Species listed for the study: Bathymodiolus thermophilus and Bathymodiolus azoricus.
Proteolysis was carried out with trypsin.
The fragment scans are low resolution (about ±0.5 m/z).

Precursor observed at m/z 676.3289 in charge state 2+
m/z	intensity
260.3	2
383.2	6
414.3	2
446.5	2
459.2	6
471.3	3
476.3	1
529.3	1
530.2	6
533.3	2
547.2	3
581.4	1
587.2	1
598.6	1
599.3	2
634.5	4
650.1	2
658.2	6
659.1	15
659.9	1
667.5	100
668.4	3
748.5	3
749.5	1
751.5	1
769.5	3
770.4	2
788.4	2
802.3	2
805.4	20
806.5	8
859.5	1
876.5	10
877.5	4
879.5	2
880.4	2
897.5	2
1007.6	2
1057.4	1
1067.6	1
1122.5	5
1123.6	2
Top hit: QTDMAGNTSSVLK
Confidence: 99%
Observed mass: 1350.643 Da
Peak labels: y5+ 533.3, y6+ 634.5, y7+ 748.5, y8+ 805.4, y9+ 876.5, y11+ 1122.5, b5+ 547.2, y8-NH3+ 788.4, b4-NH3+ 459.2, b5-NH3+ 530.2, b8-NH3+ 802.3, precursor-H2O++ 667.5, y7+ 13C 749.5, y8+ 13C 806.5, y9+ 13C 877.5, y11+ 13C 1123.6